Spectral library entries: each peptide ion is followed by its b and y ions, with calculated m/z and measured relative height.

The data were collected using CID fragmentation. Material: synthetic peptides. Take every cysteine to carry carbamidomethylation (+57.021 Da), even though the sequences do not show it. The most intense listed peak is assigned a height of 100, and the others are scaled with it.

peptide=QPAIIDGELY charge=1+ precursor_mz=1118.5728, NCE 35
410.24 ... 2 = b4+
523.32 ... 8 = b5+
596.26 ... 7 = y5+
638.35 ... 10 = b6+
695.37 ... 3 = b7+
709.34 ... 18 = y6+
822.42 ... 9 = y7+
824.41 ... 48 = b8+
893.46 ... 6 = y8+
937.50 ... 100 = b9+
990.51 ... 3 = y9+

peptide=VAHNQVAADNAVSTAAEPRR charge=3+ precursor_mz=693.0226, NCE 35
214.64 ... 4 = y3++
275.64 ... 4 = b5++
308.17 ... 10 = b3+
422.21 ... 6 = b4+
428.27 ... 6 = y3+
444.24 ... 4 = y8++
510.75 ... 2 = b10++
529.29 ... 4 = y10++
546.27 ... 6 = b11++
550.27 ... 10 = b5+
586.31 ... 37 = y11++
595.80 ... 2 = b12++
628.35 ... 10 = y5+
639.32 ... 4 = b13++
643.83 ... 8 = y12++
649.34 ... 17 = b6+
679.34 ... 19 = y13++
714.86 ... 62 = y14++
720.38 ... 4 = b7+
764.40 ... 48 = y15++
828.43 ... 33 = y16++
885.45 ... 100 = y17++
887.47 ... 4 = y8+
906.44 ... 4 = b9+
951.97 ... 4 = b19++
953.98 ... 10 = y18++
1171.62 ... 4 = y11+
1649.79 ... 2 = b17+

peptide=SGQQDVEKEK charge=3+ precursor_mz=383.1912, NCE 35
145.06 ... 20 = b2+
147.11 ... 3 = y1+
202.63 ... 1 = y3++
273.12 ... 5 = b3+
276.16 ... 2 = y2+
316.68 ... 24 = y5++
374.20 ... 9 = y6++
401.18 ... 2 = b4+
404.25 ... 5 = y3+
438.23 ... 30 = y7++
501.23 ... 6 = b9++
502.26 ... 54 = y8++
516.20 ... 13 = b5+
530.77 ... 100 = y9++
533.29 ... 9 = y4+
632.36 ... 2 = y5+
747.39 ... 2 = y6+

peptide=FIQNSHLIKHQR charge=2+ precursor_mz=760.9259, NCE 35
261.16 ... 2 = b2+
303.18 ... 21 = y2+
389.22 ... 6 = b3+
440.24 ... 88 = y3+
466.28 ... 2 = y7++
503.26 ... 5 = b4+
509.80 ... 6 = y8++
566.82 ... 13 = y9++
568.33 ... 100 = y4+
590.29 ... 6 = b5+
630.85 ... 34 = y10++
673.87 ... 6 = b11++
681.42 ... 78 = y5+
687.39 ... 19 = y11++
727.35 ... 21 = b6+
794.50 ... 49 = y6+
840.44 ... 54 = b7+
931.56 ... 49 = y7+
953.52 ... 69 = b8+
1018.59 ... 28 = y8+
1081.62 ... 31 = b9+
1132.63 ... 28 = y9+
1218.67 ... 1 = b10+
1260.69 ... 12 = y10+
1346.73 ... 12 = b11+

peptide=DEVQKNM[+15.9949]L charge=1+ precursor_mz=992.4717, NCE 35
344.15 ... 26 = b3+
393.18 ... 11 = y3+
472.20 ... 33 = b4+
521.28 ... 75 = y4+
600.30 ... 31 = b5+
649.33 ... 75 = y5+
714.34 ... 84 = b6+
748.40 ... 93 = y6+
861.38 ... 100 = b7+
877.44 ... 86 = y7+

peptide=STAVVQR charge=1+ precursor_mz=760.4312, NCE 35
260.12 ... 27 = b3+
303.18 ... 21 = y2+
359.19 ... 100 = b4+
402.25 ... 24 = y3+
458.26 ... 43 = b5+
501.31 ... 21 = y4+
572.35 ... 31 = y5+
586.32 ... 11 = b6+
673.40 ... 10 = y6+

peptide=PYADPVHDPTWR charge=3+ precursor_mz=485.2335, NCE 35
175.12 ... 1 = y1+
261.12 ... 17 = b2+
280.15 ... 2 = y4++
332.16 ... 6 = b3+
361.20 ... 1 = y2+
390.69 ... 19 = b7++
406.20 ... 63 = y6++
447.19 ... 82 = b4+
448.20 ... 69 = b8++
455.73 ... 3 = y7++
462.25 ... 1 = y3+
504.26 ... 97 = y8++
544.24 ... 4 = b5+
559.30 ... 72 = y4+
561.77 ... 9 = y9++
597.29 ... 100 = y10++
640.29 ... 1 = b11++
643.31 ... 19 = b6+
674.33 ... 30 = y5+
678.82 ... 45 = y11++
811.38 ... 11 = y6+

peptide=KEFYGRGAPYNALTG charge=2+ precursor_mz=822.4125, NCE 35
455.23 ... 9 = b8++
568.28 ... 2 = b4+
585.29 ... 1 = b10++
625.30 ... 2 = b5+
638.31 ... 1 = y6+
642.31 ... 11 = b11++
677.83 ... 35 = b12++
693.84 ... 1 = y13++
734.37 ... 100 = b13++
735.37 ... 18 = y7+
758.36 ... 3 = y14++
781.40 ... 6 = b6+
784.90 ... 57 = b14++
806.40 ... 1 = y8+
838.42 ... 1 = b7+
909.46 ... 32 = b8+
1006.51 ... 1 = b9+
1019.53 ... 1 = y10+
1076.55 ... 5 = y11+
1169.57 ... 5 = b10+
1239.61 ... 3 = y12+
1283.62 ... 3 = b11+
1354.65 ... 2 = b12+
1386.68 ... 5 = y13+
1515.72 ... 4 = y14+

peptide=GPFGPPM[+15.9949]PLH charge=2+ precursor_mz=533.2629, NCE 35
155.08 ... 3 = b2+
156.08 ... 6 = y1+
302.15 ... 15 = b3+
354.18 ... 24 = y6++
359.17 ... 36 = b4+
366.21 ... 23 = y3+
382.69 ... 4 = y7++
456.22 ... 27 = b5+
504.75 ... 19 = y9++
513.25 ... 3 = y4+
553.28 ... 2 = b6+
610.30 ... 11 = y5+
700.31 ... 22 = b7+
707.35 ... 100 = y6+
764.38 ... 58 = y7+
910.45 ... 19 = b9+
911.44 ... 22 = y8+

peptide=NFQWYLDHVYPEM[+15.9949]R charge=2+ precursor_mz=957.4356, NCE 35
322.15 ... 9 = y2+
390.18 ... 13 = b3+
548.25 ... 78 = y4+
576.26 ... 13 = b4+
711.31 ... 70 = y5+
739.32 ... 9 = b5+
762.85 ... 13 = y11++
810.38 ... 22 = y6+
826.88 ... 9 = y12++
852.40 ... 9 = b6+
900.41 ... 9 = y13++
947.44 ... 30 = y7+
1062.47 ... 30 = y8+
1104.49 ... 30 = b8+
1175.55 ... 30 = y9+
1203.56 ... 70 = b9+
1338.61 ... 30 = y10+
1366.62 ... 100 = b10+
1524.69 ... 13 = y11+
1592.72 ... 17 = b12+

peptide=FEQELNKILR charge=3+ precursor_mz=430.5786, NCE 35
175.12 ... 3 = y1+
201.15 ... 1 = y3++
265.19 ... 2 = y4++
277.12 ... 30 = b2+
288.20 ... 7 = y2+
322.22 ... 5 = y5++
378.76 ... 11 = y6++
401.29 ... 9 = y3+
405.18 ... 2 = b3+
443.28 ... 9 = y7++
507.31 ... 100 = y8++
529.38 ... 3 = y4+
534.22 ... 3 = b4+
571.83 ... 41 = y9++
643.42 ... 1 = y5+
647.30 ... 2 = b5+

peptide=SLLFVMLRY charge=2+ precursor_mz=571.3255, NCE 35
182.08 ... 19 = y1+
201.12 ... 6 = b2+
314.21 ... 9 = b3+
338.18 ... 10 = y2+
341.19 ... 3 = y5++
414.73 ... 3 = y6++
451.27 ... 11 = y3+
461.28 ... 8 = b4+
471.27 ... 5 = y7++
480.79 ... 100 = b8++
560.34 ... 12 = b5+
582.31 ... 15 = y4+
681.38 ... 14 = y5+
691.38 ... 4 = b6+
804.47 ... 5 = b7+
828.44 ... 7 = y6+
941.53 ... 8 = y7+
960.57 ... 48 = b8+

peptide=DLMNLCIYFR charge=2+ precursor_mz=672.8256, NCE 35
229.12 ... 9 = b2+
322.19 ... 35 = y2+
360.16 ... 10 = b3+
436.23 ... 2 = y6++
474.20 ... 13 = b4+
485.25 ... 57 = y3+
493.25 ... 3 = y7++
558.77 ... 85 = y8++
587.29 ... 58 = b5+
598.33 ... 23 = y4+
615.31 ... 4 = y9++
747.32 ... 13 = b6+
758.37 ... 100 = y5+
860.40 ... 27 = b7+
871.45 ... 33 = y6+
985.49 ... 55 = y7+
1023.46 ... 28 = b8+
1116.53 ... 18 = y8+
1170.53 ... 11 = b9+

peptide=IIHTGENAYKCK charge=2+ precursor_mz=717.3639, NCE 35
307.14 ... 11 = y2+
364.23 ... 15 = b3+
435.24 ... 5 = y3+
465.28 ... 5 = b4+
522.30 ... 5 = b5+
535.75 ... 3 = y9++
598.30 ... 6 = y4+
604.28 ... 100 = y10++
644.31 ... 17 = b11++
651.35 ... 8 = b6+
660.82 ... 11 = y11++
669.34 ... 4 = y5+
765.39 ... 3 = b7+
783.38 ... 9 = y6+
836.43 ... 7 = b8+
912.42 ... 4 = y7+
969.45 ... 27 = y8+
999.49 ... 11 = b9+
1070.49 ... 30 = y9+
1127.58 ... 11 = b10+
1207.55 ... 8 = y10+
1287.61 ... 2 = b11+